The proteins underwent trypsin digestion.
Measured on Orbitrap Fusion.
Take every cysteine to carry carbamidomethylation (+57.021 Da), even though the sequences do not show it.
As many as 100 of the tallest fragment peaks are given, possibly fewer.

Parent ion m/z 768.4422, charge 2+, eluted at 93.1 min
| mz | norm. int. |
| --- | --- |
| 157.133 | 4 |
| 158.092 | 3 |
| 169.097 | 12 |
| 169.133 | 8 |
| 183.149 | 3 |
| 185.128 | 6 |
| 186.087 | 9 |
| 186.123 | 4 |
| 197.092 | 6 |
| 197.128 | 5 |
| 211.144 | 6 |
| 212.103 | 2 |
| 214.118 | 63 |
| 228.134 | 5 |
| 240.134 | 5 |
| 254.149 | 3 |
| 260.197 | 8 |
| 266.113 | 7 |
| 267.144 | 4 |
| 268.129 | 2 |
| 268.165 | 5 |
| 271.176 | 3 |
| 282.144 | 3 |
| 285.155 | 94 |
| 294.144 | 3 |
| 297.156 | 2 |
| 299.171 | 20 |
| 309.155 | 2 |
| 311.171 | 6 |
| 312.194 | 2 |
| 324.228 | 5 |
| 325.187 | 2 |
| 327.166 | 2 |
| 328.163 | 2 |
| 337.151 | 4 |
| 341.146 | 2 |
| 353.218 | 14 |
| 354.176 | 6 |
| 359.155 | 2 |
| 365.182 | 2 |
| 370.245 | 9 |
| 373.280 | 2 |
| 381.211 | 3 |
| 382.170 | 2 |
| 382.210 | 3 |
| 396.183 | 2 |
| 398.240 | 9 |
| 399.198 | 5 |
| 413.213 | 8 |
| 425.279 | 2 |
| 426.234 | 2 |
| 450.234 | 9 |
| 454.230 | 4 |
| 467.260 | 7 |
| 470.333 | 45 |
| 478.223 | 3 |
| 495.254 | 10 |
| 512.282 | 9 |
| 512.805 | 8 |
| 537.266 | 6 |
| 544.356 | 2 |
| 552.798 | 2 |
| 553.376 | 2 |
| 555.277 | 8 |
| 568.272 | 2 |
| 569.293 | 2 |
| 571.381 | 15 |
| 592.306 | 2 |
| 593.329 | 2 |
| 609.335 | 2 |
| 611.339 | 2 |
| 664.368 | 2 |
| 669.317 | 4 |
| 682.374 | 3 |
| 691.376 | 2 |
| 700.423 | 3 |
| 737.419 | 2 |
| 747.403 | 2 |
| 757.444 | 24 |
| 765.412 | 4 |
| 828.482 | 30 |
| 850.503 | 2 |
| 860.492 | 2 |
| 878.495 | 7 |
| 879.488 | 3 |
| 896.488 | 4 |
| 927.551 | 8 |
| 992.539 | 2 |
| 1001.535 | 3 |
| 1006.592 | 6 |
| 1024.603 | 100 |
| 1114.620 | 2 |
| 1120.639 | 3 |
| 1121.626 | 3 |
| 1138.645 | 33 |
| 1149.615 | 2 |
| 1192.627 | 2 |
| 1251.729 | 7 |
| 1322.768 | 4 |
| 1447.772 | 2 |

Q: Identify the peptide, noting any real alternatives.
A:
* VNALNPVAGETPLLK (secure)

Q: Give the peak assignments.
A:
m/z 1024.60: y10
m/z 285.16: b3
m/z 214.12: b2
m/z 470.33: y4
m/z 1138.65: y11
m/z 828.48: y8
m/z 757.44: y7
m/z 299.17: int(NAL)
m/z 571.38: y5
m/z 495.25: b5-NH3
m/z 398.24: b4
m/z 512.28: b5
m/z 186.09: int(NA)
m/z 370.25: a4
m/z 927.55: y9
m/z 512.81: y10²⁺
m/z 260.20: y2
m/z 413.21: int(NALN)
m/z 555.28: int(PVAGET)
m/z 169.13: int(PV-CO)
m/z 1251.73: y12
m/z 197.09: b2-NH3
m/z 211.14: int(PL)
m/z 311.17: int(NPV)
m/z 1006.59: y10-H2O
m/z 185.13: int(AL)
m/z 197.13: int(PV)
m/z 228.13: int(LN)
m/z 324.23: int(PLL)
m/z 268.17: int(PVA)
m/z 454.23: int(PVAGE)
m/z 1322.77: y13
m/z 186.12: a2
m/z 157.13: int(AL-CO)
m/z 267.14: b3-H2O
m/z 158.09: int(NA-CO)
m/z 1121.63: y11-NH3
m/z 183.15: int(PL-CO)
m/z 382.21: int(NPVA)
m/z 381.21: b4-NH3
m/z 1120.64: y11-H2O
m/z 700.42: y6
m/z 268.13: b3-NH3
m/z 212.10: int(NP)
m/z 359.16: int(AGET)
m/z 592.31: b6-NH3
m/z 553.38: y5-H2O
m/z 325.19: int(LNP)
m/z 312.19: int(TPL)
m/z 691.38: b7-NH3
m/z 373.28: y3
m/z 425.28: int(TPLL)
m/z 609.34: b6

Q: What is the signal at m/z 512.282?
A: m/z 512.282 is labelled b5, which refers to the first 5 residues (VNALN), charge 1+.